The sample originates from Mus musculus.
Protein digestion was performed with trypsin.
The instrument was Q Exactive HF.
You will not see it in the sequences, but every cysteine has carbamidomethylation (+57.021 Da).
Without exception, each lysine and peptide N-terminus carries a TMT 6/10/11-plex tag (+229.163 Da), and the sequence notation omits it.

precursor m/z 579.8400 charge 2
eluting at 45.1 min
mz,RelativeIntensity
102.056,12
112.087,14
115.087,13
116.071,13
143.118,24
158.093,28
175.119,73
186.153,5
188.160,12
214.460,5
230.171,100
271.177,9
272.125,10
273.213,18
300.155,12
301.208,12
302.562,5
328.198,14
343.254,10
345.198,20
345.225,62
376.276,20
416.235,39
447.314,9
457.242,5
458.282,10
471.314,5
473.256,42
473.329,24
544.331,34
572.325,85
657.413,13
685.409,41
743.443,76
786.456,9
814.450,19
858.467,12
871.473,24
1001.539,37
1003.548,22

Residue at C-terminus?
Arginine [R].

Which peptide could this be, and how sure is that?
#1 AEAALEAVR: 95%

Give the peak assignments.
cleaved tag	230.171
b4	572.325
y1	175.119
y3	345.225
b5	685.409
a4	544.331
y1-NH3	158.093
b6	814.450
a1	273.213
y3-NH3	328.198
R-NH3 immonium	112.087
a5	657.413
E immonium	102.056
b1	301.208
internal EAV	300.155
y8	858.467
internal EAA	272.125
a6	786.456
y4-NH3	457.242

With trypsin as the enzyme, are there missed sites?
It has none.

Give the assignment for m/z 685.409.
The peak at m/z 685.409 belongs to b5, i.e. the first 5 residues (AEAAL), charge 1+.

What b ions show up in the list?
b1, b4, b5 and b6.

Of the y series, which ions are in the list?
y1, y3 and y8.